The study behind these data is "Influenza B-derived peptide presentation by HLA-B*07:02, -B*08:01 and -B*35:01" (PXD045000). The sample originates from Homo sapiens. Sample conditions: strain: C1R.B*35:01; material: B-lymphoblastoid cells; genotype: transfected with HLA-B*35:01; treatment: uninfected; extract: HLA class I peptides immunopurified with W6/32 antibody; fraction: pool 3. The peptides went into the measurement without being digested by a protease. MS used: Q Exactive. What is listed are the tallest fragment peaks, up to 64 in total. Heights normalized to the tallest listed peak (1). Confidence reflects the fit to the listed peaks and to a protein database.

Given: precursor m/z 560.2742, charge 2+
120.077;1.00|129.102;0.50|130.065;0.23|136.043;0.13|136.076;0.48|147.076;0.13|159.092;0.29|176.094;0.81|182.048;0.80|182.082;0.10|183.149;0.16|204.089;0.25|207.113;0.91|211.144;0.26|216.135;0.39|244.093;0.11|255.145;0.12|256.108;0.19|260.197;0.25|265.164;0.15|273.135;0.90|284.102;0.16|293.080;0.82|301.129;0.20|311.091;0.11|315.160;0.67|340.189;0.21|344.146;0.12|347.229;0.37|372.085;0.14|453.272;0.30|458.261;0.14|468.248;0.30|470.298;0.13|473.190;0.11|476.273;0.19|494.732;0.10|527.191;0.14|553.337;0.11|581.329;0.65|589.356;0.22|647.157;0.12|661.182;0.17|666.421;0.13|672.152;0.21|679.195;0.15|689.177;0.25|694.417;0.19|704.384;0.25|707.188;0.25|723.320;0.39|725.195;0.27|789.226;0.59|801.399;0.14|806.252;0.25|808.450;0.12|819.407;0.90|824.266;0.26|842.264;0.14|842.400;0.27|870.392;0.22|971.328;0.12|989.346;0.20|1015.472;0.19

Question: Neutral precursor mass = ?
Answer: Result 1118.534 Da; calc: (m/z − 1.00728) × 2.

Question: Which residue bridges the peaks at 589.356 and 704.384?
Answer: A difference of 115.028 is observed; it matches aspartate (D), residue mass 115.027.

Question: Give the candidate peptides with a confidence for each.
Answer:
  NWDDIESKL - very high

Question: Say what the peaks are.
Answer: y2 (260.197), y3 (347.229), y4 (476.273), y5 (589.356), y6 (704.384), y7 (819.407), b2 (301.129), y4-18 (458.261), y7-18 (801.399), b2-17 (284.102), a2 (273.135), internal DDI (344.146), internal DDIE (473.190), imm. W (159.092)

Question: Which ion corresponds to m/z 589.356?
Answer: The peak at m/z 589.356 belongs to y5, i.e. the last 5 residues (IESKL), charge 1+.

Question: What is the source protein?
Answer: Centrosomal protein of 170 kDa (CEP170, Q5SW79), residues 1449 to 1457; the same sequence is also encoded elsewhere (other genes: 1).